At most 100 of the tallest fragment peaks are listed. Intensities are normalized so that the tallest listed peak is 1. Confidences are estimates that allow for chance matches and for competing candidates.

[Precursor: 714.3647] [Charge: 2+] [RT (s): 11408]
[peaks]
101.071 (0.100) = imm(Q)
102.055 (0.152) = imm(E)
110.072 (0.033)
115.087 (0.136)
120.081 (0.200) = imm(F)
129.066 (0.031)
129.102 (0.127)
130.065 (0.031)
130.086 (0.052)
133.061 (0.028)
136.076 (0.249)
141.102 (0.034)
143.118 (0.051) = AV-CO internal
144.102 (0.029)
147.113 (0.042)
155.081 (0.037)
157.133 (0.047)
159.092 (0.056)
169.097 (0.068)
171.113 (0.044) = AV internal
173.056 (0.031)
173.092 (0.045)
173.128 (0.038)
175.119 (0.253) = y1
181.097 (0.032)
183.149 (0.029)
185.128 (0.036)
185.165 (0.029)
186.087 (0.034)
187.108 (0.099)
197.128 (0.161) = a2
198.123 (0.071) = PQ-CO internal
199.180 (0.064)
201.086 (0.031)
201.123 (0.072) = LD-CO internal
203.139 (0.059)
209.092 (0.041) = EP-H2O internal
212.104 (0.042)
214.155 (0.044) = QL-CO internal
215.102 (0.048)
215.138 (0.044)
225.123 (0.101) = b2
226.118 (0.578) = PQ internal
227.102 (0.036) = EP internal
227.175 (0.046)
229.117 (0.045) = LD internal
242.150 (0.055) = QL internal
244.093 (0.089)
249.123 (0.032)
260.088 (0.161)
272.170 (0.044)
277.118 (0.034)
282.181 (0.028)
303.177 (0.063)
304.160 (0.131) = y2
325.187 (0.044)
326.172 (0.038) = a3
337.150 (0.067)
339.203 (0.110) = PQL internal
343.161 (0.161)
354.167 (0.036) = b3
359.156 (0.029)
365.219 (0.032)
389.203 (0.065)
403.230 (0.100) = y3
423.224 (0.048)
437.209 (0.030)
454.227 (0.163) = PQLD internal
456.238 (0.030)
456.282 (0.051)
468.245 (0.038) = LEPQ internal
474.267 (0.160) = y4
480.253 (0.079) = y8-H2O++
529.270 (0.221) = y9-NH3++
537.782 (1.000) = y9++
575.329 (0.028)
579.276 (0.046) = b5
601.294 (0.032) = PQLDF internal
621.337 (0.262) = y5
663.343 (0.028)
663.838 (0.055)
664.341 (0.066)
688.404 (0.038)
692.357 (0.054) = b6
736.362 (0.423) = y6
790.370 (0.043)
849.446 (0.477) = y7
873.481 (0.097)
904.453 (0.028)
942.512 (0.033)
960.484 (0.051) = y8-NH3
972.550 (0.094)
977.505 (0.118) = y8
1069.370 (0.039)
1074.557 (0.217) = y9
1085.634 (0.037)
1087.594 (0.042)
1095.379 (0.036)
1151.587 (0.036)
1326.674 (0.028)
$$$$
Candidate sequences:
- [Gln->pyro-Glu]-QLEPQLDFAVER: 0.99
Modifications: cyclisation to pyroglutamate on the N-terminus; Elemental formula: C64H98N16O21; Theoretical neutral mass: 1426.7092 Da; Precursor error: +3.9 ppm; Share of listed intensity explained: 63%; Bonds covered: 10 of 11; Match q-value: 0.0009

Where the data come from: The sample: organism: Synechococcus; treatment: cyanophage infection. The protein sample was treated with trypsin for digestion. Spectra were recorded on Q Exactive using HCD fragmentation.